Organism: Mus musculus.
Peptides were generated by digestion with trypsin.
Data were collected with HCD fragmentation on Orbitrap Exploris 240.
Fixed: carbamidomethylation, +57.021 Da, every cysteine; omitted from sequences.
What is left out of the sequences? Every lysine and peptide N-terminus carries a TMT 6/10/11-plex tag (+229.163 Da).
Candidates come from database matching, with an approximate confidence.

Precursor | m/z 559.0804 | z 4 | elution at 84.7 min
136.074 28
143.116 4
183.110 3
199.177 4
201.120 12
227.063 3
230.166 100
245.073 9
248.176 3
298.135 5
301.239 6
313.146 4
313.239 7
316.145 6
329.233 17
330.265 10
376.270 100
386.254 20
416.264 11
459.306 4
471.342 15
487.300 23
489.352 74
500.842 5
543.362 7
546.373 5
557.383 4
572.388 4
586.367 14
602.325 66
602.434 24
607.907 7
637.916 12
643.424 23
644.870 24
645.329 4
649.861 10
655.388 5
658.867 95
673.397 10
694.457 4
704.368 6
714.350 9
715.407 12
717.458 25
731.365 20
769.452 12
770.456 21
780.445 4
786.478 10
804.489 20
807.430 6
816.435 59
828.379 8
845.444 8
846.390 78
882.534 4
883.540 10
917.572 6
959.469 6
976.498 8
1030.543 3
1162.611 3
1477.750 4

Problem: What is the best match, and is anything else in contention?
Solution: VSADEDLKLSDLLK
Reliability: confident
Lower-ranked matches: none

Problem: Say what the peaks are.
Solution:
183.110	internal-LS-H2O
201.120	internal-LS
227.063	internal-DE-H2O
230.166	tag ion
245.073	internal-DE
298.135	internal-LSD-H2O
301.239	a1
316.145	internal-LSD
329.233	b1
376.270	y1
416.264	b2
459.306	a3
471.342	y2-H2O
487.300	b3
489.352	y2
586.367	internal-DLK
602.325	b4
602.434	y3
637.916	y7++
649.861	b8-H2O++
658.867	b8++
673.397	internal-KLSD
694.457	y8++
715.407	b9++
717.458	y4
731.365	b5
786.478	y5-H2O
804.489	y5
807.430	b11-H2O++
816.435	b11++
828.379	b6-H2O
846.390	b6
917.572	y6
959.469	b7

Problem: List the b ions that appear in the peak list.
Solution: b1, b2, b3, b4, b5, b6, b7, b8, b9 and b11.

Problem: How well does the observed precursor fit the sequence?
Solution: The calculated m/z comes out at 559.0869, for an error of -11.7 ppm.

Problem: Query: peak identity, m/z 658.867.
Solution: m/z 658.867 is b8++: the first 8 residues (VSADEDLK), charge 2+.

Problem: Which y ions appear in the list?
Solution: y1, y2, y3, y4, y5, y6, y7 and y8.